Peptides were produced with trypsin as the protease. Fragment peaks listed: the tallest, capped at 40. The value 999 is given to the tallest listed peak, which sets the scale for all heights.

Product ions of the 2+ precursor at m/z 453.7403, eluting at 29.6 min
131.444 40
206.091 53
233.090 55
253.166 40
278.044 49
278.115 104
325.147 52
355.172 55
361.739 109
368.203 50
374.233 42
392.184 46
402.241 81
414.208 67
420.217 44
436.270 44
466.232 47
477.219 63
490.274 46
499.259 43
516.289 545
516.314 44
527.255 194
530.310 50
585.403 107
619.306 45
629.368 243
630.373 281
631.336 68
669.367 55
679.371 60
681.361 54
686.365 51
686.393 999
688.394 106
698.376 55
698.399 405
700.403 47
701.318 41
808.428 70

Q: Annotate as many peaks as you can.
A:
402.241,y3+
516.289,y4+
629.368,y5+
686.393,y6+
278.115,b2+
499.259,y4-NH3+
669.367,y6-NH3+

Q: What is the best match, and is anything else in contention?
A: [Carbamidomethyl]-YGINNIR (fairly high, 85%); or anything else (very low, 15%)